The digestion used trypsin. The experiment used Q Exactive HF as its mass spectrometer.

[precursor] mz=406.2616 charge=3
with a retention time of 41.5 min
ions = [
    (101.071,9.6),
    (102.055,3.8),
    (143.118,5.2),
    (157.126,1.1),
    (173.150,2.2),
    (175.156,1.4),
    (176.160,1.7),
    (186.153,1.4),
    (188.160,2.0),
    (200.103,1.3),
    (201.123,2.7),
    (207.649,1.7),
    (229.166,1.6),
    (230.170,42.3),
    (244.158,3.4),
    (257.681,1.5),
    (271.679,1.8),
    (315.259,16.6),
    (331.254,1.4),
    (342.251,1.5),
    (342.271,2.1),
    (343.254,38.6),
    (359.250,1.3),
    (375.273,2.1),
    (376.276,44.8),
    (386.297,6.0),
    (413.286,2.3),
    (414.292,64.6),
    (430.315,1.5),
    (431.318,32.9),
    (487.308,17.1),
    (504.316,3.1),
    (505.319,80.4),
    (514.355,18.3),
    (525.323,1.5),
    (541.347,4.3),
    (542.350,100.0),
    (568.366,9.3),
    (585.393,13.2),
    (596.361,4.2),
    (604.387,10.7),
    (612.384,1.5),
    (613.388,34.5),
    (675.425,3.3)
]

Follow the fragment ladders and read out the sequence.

The precursor at m/z 406.2616, charge 3+, has a neutral mass of 1215.763 Da.

From the C-terminus, the y series, with water plus one proton (19.018) as its origin:
y1 376.276: +357.258 = K(+229.16)
y2 505.319: +129.043 = E
y3 604.387: +99.068 = V
y4 675.425: +71.038 = A
Gap from the last y ion to MH+: 541.35 = maybe R + R, after taking off the terminal +229.16

Take a proton (1.007) as the start and read the b series from the N-terminus:
b1 343.254: +342.247 = L/I with the terminal +229.16
b2 414.292: +71.038 = A
b3 542.350: +128.058 = Q
b4 613.388: +71.038 = A
MH+ less water exceeds the last b ion by 585.37, corresponding to a gap (residues unknown)

For the matched peptide, (tmt)-IAQAVEK(tmt), the calculated mass is 1215.759 Da. These steps cannot tell L from I.

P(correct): 99%
Ions assigned:
101.071 → Q immonium
102.055 → E immonium
200.103 → AQ internal
230.170 → intact tag
244.158 → y(2)-H2O²⁺
315.259 → a(1)
343.254 → b(1)
359.250 → y(1)-NH3
376.276 → y(1)
386.297 → a(2)
414.292 → b(2)
487.308 → y(2)-H2O
505.319 → y(2)
514.355 → a(3)
525.323 → b(3)-NH3
542.350 → b(3)
585.393 → a(4)
596.361 → b(4)-NH3
604.387 → y(3)
613.388 → b(4)
675.425 → y(4)